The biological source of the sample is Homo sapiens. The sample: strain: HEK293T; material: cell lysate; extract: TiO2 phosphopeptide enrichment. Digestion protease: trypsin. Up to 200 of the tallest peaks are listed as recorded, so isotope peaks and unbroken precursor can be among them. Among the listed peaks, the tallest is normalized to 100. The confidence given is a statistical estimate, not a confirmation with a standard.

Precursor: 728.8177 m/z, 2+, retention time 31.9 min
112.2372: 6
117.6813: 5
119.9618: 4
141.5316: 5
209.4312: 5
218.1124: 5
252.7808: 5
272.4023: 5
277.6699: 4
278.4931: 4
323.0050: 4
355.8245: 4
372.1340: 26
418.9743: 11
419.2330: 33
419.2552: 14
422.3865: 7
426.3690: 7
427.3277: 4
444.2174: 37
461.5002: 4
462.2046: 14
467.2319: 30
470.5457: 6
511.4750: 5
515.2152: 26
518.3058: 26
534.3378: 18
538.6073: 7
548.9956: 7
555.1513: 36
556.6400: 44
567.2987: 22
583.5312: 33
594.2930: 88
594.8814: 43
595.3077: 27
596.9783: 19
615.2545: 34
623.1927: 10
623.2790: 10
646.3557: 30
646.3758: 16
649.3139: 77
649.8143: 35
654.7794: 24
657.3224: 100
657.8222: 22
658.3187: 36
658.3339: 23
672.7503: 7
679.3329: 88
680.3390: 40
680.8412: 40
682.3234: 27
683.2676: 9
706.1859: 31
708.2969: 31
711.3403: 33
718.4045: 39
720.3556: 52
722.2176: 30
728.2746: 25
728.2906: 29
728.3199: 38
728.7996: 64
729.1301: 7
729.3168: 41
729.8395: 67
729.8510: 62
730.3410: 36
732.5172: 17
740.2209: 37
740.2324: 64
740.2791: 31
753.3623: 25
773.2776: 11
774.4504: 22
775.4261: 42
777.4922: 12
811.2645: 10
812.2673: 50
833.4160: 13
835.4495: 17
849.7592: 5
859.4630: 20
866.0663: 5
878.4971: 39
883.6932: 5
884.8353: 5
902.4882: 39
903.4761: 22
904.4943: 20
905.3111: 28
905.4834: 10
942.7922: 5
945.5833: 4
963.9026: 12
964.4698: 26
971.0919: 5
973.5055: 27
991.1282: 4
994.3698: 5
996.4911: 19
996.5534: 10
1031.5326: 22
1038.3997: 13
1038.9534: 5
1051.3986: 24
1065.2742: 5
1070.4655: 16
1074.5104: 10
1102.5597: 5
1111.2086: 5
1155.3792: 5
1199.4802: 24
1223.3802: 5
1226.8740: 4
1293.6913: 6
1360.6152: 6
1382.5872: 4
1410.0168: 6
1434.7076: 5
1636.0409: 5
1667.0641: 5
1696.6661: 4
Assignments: 740.2324 = b6; 902.4882 = y8; 555.1513 = b4; 419.2330 = y3; 722.2176 = b6-H2O; 518.3058 = y4; 1031.5326 = y9; 646.3758 = y5; 1038.3997 = b9; 811.2645 = b7; 1102.5597 = y10
Shortlist:
1. [-17.0265]-QY[+79.9663]AEQGAQVPFR: 90%
Molecular formula: C62H90N17O22P; Calculated mass: 1455.6184 Da; Error: +1.7 ppm; Explained intensity: 11%; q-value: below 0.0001; Species: Homo sapiens; Observed mass: 1455.621 Da; Order not shown by the fragments: Q1-Y2, Q5-G6, P10-R12